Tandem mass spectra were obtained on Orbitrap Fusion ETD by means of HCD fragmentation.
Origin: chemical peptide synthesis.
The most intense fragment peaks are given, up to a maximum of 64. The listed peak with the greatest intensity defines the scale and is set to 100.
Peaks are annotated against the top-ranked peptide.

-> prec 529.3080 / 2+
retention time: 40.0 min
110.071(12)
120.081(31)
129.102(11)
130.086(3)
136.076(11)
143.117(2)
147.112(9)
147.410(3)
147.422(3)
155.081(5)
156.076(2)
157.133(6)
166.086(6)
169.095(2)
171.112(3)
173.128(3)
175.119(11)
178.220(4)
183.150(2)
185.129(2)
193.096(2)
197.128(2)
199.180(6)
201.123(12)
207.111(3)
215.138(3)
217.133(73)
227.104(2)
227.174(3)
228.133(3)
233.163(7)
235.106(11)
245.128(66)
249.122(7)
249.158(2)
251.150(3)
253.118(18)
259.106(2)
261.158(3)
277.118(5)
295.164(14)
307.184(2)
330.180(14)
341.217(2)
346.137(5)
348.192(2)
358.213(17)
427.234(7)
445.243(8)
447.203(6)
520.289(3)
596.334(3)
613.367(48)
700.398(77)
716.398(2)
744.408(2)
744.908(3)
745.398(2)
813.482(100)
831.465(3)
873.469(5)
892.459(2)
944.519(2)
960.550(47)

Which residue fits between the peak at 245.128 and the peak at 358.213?
Spacing 113.085 -> leucine or isoleucine (L/I), residue mass 113.084.

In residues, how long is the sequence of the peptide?
Length: 9 residues.

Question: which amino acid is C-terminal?
R, arginine.

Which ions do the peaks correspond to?
175.119 is y1 +R, 613.367 is y5, 307.184 is y5++, 700.398 is y6 +S, 813.482 is y7 +L, 960.550 is y8 +F, 245.128 is b2 +PF, 358.213 is b3 +L, 445.243 is b4 +S, 596.334 is y5-NH3, 427.234 is b4-H2O, 217.133 is a2, 173.128 is internal LS-CO, 201.123 is internal LS, 227.104 is internal PE, 233.163 is internal FL-CO, 261.158 is internal FL, 330.180 is internal FLS-H2O, 348.192 is internal FLS, 120.081 is imm(F)

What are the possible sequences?
PFLSPEVLR (prob. 0.99)

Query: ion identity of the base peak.
The ion y7 gives the peak at m/z 813.482; it corresponds to the last 7 residues (LSPEVLR), charge 1+.

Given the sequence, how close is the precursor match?
The error is +4.4 ppm, given a calculated m/z of 529.3057.